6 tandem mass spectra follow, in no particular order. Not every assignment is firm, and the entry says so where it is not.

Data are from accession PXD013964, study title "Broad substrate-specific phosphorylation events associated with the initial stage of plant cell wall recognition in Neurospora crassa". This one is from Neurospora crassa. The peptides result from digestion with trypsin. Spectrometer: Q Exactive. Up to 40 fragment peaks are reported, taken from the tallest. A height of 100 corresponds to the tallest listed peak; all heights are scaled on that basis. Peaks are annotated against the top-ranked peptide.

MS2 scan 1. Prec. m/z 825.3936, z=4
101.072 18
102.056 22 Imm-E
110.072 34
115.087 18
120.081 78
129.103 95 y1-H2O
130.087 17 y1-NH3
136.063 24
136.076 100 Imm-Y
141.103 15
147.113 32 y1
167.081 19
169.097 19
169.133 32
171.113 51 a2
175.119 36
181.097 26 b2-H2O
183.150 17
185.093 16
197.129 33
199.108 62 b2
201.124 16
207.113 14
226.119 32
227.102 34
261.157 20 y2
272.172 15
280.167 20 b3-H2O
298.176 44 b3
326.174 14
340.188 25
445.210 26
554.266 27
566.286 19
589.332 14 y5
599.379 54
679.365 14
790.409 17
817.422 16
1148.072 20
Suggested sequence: TPVYPTYT[+79.9663]PPVRPAVTESYDTYEAEKNK with an M+2 precursor
Confidence: very weak
Alternative assignments: TPVYPTYTPPVRPAVTES[+79.9663]YDTYEAEKNK with an M+2 precursor, very weak; TPVYPTYTPPVRPAVT[+79.9663]ESYDTYEAEKNK with an M+2 precursor, very weak; TPVYPT[+79.9663]YTPPVRPAVTESYDTYEAEKNK with an M+2 precursor, very weak
Too few site-determining ions to place the modification firmly.

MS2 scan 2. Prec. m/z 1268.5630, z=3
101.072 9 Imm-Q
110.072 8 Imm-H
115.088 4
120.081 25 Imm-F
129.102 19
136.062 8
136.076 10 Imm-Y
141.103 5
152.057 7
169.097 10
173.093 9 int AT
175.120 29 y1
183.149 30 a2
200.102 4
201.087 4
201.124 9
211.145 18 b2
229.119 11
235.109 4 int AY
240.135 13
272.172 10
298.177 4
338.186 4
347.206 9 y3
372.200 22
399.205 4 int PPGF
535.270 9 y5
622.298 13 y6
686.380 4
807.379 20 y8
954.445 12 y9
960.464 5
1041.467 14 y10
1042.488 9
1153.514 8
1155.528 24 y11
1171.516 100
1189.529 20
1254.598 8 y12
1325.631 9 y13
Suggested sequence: IPPGFGPVHGNSS[+79.9663]PSGAYGNGGQFDAVNSFGQSGMATR with an M+1 precursor
Confidence: weak
Alternative assignments: IPPGFGPVHGNS[+79.9663]SPSGAYGNGGQFDAVNSFGQSGMATR with an M+1 precursor, very weak; IPPGFGPVHGNSSPS[+79.9663]GAYGNGGQFDAVNSFGQSGMATR with an M+1 precursor, very weak
Too few site-determining ions to place the modification firmly.

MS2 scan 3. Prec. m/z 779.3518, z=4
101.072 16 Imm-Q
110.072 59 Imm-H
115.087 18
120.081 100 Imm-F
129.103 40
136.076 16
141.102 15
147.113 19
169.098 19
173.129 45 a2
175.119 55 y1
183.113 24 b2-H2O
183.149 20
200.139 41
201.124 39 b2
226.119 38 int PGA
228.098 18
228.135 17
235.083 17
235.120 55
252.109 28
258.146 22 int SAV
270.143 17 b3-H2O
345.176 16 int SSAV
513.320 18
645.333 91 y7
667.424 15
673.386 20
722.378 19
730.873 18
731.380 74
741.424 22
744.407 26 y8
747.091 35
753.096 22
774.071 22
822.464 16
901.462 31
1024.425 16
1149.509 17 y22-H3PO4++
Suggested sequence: ISSAVFLPHQGPEEAEEEHS[+79.9663]DVPGAASSR with an M+1 precursor
Confidence: weak
Alternative assignments: ISS[+79.9663]AVFLPHQGPEEAEEEHSDVPGAASSR with an M+1 precursor, very weak
Too few site-determining ions to place the modification firmly.

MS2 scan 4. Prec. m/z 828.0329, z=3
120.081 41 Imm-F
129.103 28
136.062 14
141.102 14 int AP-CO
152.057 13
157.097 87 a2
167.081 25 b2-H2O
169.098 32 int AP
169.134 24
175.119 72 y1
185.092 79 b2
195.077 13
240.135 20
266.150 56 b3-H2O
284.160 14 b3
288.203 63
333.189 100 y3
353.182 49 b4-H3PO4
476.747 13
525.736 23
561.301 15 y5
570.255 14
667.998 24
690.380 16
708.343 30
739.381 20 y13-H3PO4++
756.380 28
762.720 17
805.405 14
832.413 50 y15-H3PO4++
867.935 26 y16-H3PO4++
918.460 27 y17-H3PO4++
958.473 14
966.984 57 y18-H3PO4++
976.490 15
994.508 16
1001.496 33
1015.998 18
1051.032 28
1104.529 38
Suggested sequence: SPVS[+79.9663]PTAGEFTFAPRQS[+79.9663]LDSAR with an M+1 precursor
Confidence: weak
Alternative assignments: SPVS[+79.9663]PTAGEFT[+79.9663]FAPRQSLDSAR with an M+1 precursor, very weak; S[+79.9663]PVSPTAGEFTFAPRQS[+79.9663]LDSAR with an M+1 precursor, very weak
Too few site-determining ions to place the modification firmly.

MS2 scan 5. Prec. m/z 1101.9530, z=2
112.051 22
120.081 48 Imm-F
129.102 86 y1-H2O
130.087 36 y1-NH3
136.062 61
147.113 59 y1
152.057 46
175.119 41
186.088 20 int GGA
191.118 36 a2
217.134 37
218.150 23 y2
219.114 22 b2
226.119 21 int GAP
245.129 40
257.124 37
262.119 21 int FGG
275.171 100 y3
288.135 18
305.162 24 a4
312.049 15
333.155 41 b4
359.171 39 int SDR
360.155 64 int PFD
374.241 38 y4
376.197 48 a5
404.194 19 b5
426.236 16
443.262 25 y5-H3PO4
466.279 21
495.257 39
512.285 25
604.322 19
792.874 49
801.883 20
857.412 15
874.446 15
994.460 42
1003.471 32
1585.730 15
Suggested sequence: AFGGAPFDGSDRS[+79.9663]QTSS[+79.9663]VGAK with an M+1 precursor
Confidence: very weak
Alternative assignments: AFGGAPFDGS[+79.9663]DRSQTSS[+79.9663]VGAK with an M+1 precursor, very weak; AFGGAPFDGSDRSQTS[+79.9663]S[+79.9663]VGAK with an M+1 precursor, very weak; AFGGAPFDGSDRSQT[+79.9663]SS[+79.9663]VGAK with an M+1 precursor, very weak
Too few site-determining ions to place the modification firmly.

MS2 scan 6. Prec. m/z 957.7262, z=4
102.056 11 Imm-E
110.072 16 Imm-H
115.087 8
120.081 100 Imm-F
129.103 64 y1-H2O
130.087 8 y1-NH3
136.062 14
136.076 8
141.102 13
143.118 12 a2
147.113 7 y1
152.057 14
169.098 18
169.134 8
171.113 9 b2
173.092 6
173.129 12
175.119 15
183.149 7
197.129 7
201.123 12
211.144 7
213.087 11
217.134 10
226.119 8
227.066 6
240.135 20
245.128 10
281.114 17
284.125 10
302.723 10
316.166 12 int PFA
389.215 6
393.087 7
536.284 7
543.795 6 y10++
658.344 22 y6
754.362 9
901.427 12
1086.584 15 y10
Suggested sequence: AVEAHLEKEGS[+79.9663]VDPEDVVKTAEDLVPFALPLADDK with an M+1 precursor
Confidence: weak
Alternative assignments: AVEAHLEKEGSVDPEDVVKT[+79.9663]AEDLVPFALPLADDK with an M+1 precursor, very weak
Too few site-determining ions to place the modification firmly.